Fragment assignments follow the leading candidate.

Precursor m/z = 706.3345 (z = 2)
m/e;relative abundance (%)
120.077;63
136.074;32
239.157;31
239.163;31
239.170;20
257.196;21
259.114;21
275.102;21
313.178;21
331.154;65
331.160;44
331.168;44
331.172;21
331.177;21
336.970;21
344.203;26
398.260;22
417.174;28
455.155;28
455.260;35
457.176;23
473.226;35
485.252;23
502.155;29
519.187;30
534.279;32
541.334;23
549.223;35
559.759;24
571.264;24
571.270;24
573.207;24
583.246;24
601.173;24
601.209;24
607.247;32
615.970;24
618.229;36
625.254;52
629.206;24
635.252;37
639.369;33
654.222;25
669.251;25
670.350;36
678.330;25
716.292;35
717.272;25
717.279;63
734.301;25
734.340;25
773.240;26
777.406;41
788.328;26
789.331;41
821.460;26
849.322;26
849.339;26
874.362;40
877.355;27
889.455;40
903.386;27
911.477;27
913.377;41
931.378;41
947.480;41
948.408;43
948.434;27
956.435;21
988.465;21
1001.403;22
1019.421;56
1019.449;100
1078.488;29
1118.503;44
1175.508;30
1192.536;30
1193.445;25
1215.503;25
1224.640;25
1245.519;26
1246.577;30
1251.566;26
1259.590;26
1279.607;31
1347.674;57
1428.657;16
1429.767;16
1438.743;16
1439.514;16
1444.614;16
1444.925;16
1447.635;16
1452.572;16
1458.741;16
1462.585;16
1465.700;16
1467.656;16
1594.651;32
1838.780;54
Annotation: {"777.406": "y8", "635.252": "b6", "734.301": "b7 +V", "849.339": "b8 +D", "948.408": "b9 +V", "1019.449": "b10 +A", "1118.503": "b11 +V", "1246.577": "b13 +GA", "455.155": "b5-NH3", "716.292": "b7-H2O", "717.279": "b7-NH3", "931.378": "b9-NH3", "607.247": "a6", "136.074": "imm(Y)"}
Rank 1: ADNNGYVDVAVGAF, 99%
Modifications: none | Theoretical neutral mass: 1410.6416 Da | Explained intensity: 19% | Observed mass: 1410.654 Da

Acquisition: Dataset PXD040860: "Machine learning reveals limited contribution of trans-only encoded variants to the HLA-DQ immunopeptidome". The sample was sourced from Homo sapiens. Sample conditions: run type: fraction series; strain: IHW09061; material: HLA-homozygous B lymphoblastoid cells; medium: RPMI with 15% fetal bovine serum and sodium pyruvate; extract: HLA-DQ-bound peptides (SPVL3 antibody affinity eluate); fraction: RP-HPLC fraction 23. The experiment did not involve protease digestion of the sample. The spectra were recorded on TripleTOF 5600.